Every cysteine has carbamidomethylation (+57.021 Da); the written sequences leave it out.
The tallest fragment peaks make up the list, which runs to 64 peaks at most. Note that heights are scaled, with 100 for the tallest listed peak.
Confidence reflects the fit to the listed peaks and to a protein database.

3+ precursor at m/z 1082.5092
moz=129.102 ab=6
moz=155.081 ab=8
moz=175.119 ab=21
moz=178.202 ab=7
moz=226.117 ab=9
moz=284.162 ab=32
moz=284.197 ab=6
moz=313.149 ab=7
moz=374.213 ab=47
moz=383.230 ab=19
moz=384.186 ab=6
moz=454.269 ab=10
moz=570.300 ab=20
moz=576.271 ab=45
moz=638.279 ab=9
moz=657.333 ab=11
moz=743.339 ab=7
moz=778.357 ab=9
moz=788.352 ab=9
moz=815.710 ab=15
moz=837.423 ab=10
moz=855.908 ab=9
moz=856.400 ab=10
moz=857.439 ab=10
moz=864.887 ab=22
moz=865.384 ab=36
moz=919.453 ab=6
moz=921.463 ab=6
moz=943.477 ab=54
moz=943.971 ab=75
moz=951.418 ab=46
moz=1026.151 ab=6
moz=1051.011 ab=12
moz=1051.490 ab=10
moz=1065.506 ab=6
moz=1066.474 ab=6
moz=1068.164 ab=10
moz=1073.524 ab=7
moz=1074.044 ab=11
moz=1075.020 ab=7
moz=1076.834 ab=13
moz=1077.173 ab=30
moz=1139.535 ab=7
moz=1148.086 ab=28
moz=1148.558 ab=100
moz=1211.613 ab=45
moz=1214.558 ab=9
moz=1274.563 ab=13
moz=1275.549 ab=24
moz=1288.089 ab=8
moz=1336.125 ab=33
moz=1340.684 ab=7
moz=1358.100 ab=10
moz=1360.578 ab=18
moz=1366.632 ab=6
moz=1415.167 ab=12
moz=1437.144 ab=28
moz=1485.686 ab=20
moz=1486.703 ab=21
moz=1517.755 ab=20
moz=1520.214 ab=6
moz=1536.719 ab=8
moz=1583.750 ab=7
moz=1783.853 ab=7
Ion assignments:
175.119  y1
374.213  y3
576.271  y5
788.352  y7
951.418  y8
1360.578  y11
864.887  y14++
1517.755  b15
837.423  b16++
943.477  b18++
155.081  b2-H2O
226.117  b3-H2O
313.149  b4-H2O
384.186  b5-H2O
1139.535  b21-NH3++
1076.834  parent-NH3+++
865.384  y14++ 13C
943.971  b18++ 13C
1077.173  parent-NH3+++ 13C
Matches:
- ATASALGTESPRFLDRPDFFDYPDSDQAR | 0.90
Elemental formula: C142H209N39O49 | Precursor mass error: -0.1 ppm | Matched intensity: 42% | Bonds covered: 8 of 28 | Precursor neutral mass: 3244.506 Da | Order not fixed by the main ion series: A1-D15, P17-D18, F19-D21, P23-D24, S25-D26, Q27-A28

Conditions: Experimental condition: run type: standard. Precursor fragmentation: HCD. These are synthetic peptides, not a digest.